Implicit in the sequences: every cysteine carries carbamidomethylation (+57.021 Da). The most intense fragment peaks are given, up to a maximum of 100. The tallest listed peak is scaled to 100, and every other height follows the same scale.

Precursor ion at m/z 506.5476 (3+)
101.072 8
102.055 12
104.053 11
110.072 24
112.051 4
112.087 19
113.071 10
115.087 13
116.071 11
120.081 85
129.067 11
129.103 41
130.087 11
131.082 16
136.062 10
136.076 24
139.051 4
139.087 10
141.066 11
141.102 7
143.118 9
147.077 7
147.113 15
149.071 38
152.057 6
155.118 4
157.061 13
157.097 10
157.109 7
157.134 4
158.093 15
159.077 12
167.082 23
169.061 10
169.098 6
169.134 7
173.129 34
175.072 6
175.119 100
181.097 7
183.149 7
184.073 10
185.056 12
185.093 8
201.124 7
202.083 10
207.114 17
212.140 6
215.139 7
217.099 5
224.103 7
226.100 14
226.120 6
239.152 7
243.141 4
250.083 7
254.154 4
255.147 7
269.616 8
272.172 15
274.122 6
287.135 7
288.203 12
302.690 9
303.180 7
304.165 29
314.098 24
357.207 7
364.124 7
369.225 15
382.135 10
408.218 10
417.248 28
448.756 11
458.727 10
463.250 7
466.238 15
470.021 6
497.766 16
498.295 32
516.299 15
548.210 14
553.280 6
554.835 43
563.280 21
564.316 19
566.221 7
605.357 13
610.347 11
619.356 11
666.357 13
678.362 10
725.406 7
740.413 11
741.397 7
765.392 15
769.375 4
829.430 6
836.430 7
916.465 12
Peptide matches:
1. EGSGS[Phospho]PSASNFLER	0.75
2. EGS[Phospho]GSPSASNFLER	0.10
3. EGSGSPS[Phospho]ASNFLER	0.10
Observed mass: 1516.621 Da
Annotation (top candidate): a1 (102.06) | imm. R-NH3 (112.09) | imm. F (120.08) | y1-H2O (157.11) | y1-NH3 (158.09) | a2 (159.08) | b2-H2O (169.06) | y1 (175.12) | int. GSG-H2O (184.07) | int. GSG (202.08) | y2-NH3 (287.14) | y2 (304.17) | y3 (417.25) | y4 (564.32) | y5 (678.36) | y6 (765.39) | y7 (836.43)

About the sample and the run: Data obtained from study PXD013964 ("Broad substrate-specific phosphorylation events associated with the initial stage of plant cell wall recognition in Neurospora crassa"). Sample origin: Neurospora crassa. Experimental condition: strain: FGSC 2489; genotype: wild type; medium: Vogel's salts, pre-grown on 2% sucrose; treatment: cellobiose; dose: 0.5%; time: 2 minute; extract: IMAC phosphopeptide enrichment. Instrument = Q Exactive.